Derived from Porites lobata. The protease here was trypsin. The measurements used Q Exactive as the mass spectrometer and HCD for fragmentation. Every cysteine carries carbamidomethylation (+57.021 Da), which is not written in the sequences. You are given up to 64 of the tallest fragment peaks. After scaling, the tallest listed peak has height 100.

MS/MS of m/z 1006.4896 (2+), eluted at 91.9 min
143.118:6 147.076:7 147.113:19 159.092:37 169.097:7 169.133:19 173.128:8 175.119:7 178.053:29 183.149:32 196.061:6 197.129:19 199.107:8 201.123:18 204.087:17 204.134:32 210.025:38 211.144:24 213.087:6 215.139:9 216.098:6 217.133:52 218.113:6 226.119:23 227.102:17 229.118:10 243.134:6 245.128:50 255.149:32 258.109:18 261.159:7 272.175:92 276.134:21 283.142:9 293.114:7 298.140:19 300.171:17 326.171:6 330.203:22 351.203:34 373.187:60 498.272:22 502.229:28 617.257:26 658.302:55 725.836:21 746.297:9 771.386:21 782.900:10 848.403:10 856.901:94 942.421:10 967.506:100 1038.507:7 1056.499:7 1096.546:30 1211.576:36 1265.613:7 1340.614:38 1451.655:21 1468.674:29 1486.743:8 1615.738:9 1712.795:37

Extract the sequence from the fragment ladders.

The 2+ precursor at m/z 1006.4896 corresponds to a neutral mass of 2010.965 Da.

Reading the y ions from the C-terminus, with water plus a proton (19.018) as the start:
y1 147.113: +128.095 = K
y2 204.134: +57.021 = G
y3 351.203: +147.069 = F
y4 498.272: +147.069 = F
y5 658.302: +160.030 = C(+57.02)
y6 771.386: +113.084 = L/I
y8 967.506: +196.120 = a gap consistent with P + V
y9 1096.546: +129.040 = E
y10 1211.576: +115.030 = D
y11 1340.614: +129.038 = E
y12 1468.674: +128.060 = Q
y13 1615.738: +147.064 = F
y14 1712.795: +97.057 = P
From: last y ion; to: whole peptide (MH+); difference: 299.18 = a gap consistent with L/I + W

Combined: [299.18]PFQEDE[196.120]LCFFGK. These steps give only the mass of each gap. I and L are not distinguished.

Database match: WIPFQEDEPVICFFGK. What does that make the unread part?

WI weighs 299.163, for the gap of 299.18.
PV weighs 196.121, for the gap of 196.120.
Its calculated mass is 2010.955 Da, and the precursor gives 2010.965.

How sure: secure, 99%
Assignments:
147.11,y1
159.09,immonium W
169.13,internal-PV-CO
183.15,internal-IP-CO
197.13,internal-PV
199.11,internal-EP-CO
204.13,y2
211.14,internal-IP
217.13,internal-PF-CO
227.10,internal-EP
245.13,internal-PF
258.11,internal-QE
272.18,a2
276.13,internal-FQ
300.17,b2
326.17,internal-EPV
351.20,y3
373.19,internal-PFQ
498.27,y4
502.23,internal-PFQE
617.26,internal-PFQED
658.30,y5
725.84,y12-H2O^2+
746.30,internal-PFQEDE
771.39,y6
856.90,y14^2+
967.51,y8
1096.55,y9
1211.58,y10
1340.61,y11
1451.66,y12-NH3
1468.67,y12
1615.74,y13
1712.80,y14